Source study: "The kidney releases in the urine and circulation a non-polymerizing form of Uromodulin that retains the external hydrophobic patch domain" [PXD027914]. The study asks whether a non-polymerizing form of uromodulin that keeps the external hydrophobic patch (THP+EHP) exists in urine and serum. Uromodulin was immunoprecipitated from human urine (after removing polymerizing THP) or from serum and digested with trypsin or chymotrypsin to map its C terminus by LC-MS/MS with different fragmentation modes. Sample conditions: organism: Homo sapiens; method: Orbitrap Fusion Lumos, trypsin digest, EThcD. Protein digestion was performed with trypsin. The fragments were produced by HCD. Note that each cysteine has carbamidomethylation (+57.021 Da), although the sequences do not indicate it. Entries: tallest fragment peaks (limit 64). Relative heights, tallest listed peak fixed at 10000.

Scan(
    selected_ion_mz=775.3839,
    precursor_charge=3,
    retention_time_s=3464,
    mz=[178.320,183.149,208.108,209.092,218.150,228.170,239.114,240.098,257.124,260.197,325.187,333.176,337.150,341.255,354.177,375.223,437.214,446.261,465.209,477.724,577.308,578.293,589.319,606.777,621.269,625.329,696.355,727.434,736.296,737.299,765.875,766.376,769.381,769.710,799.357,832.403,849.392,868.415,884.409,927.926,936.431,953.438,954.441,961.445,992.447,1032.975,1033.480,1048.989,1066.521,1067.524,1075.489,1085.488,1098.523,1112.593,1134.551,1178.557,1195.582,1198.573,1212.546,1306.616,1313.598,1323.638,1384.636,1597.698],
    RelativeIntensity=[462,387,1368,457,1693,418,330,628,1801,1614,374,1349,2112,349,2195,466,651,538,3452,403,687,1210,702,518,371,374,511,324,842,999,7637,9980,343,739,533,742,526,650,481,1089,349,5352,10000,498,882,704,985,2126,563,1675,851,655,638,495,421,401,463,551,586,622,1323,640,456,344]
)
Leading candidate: KVLESAVANAEHNEGADVDDLK (99%)
Modified residues: none; Calculated mass: 2323.1292 Da; Precursor error: +0.3 ppm; Bond coverage: 13 of 21; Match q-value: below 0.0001
Peak assignments: 260.197 y2, 375.223 y3, 589.319 y5, 832.403 y8, 961.445 y9, 1075.489 y10, 1212.546 y11, 606.777 y11 2+, 1597.698 y15, 799.357 y15 2+, 884.409 y17 2+, 927.926 y18 2+, 992.447 y19 2+, 1048.989 y20 2+, 1098.523 y21 2+, 228.170 b2, 341.255 b3, 727.434 b7, 1112.593 b11, 625.329 b12 2+, 868.415 b17 2+, 1032.975 b20 2+, 766.376 b15-H2O 2+, 769.381 p-H2O 3+, 769.710 p-NH3 3+, 257.124 internal ANA, 1033.480 b20 2+ iso1
Probably mixed in: QPQQLPCSYIDAK, 2+, precursor 774.38. Ions: 218.150 y2, 333.176 y3, 354.177 b3, 446.261 y4, 696.355 y6, 953.438 y8, 1066.521 y9